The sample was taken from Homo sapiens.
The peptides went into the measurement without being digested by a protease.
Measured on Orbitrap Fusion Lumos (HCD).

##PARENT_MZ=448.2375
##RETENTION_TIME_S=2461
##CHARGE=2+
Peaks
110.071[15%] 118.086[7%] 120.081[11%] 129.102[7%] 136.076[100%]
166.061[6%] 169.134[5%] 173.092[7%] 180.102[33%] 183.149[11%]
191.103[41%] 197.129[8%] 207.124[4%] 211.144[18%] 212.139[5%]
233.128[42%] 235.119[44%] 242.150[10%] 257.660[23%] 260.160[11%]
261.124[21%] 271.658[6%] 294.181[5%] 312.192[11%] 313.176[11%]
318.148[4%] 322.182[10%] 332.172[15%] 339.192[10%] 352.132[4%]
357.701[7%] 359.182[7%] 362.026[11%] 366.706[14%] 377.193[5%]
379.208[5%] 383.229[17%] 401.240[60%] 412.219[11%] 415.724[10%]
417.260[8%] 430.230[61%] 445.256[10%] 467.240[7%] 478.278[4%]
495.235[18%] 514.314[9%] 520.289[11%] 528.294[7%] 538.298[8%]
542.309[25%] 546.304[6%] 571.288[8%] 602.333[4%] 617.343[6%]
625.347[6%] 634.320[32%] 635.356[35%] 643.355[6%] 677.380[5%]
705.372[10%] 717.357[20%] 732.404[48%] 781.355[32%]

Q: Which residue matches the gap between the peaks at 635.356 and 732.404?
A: The interval measures 97.048 and matches proline (P), residue mass 97.053.

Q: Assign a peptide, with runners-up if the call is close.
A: YPPHPLTA
Confidence: near certain

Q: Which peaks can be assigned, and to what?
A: y2 = 191.103; y4 = 401.240; y5 = 538.298; y6 = 635.356; y7 = 732.404; y7^2+ = 366.706; b2 = 261.124; b4 = 495.235; b6 = 705.372; y2-18 = 173.092; y4-18 = 383.229; y5-18 = 520.289; y6-18 = 617.343; y7-18^2+ = 357.701; a2 = 233.128; a4 = 467.240; a6 = 677.380; int PL-28 = 183.149; int PH-28 = 207.124; int PL = 211.144; int PH = 235.119; int PLT-18 = 294.181; int PLT = 312.192; int PPH = 332.172; int PHPL = 445.256; int PPHPL = 542.309; int PHPLT = 546.304; int PPHPLT = 643.355; imm H = 110.071; imm Y = 136.076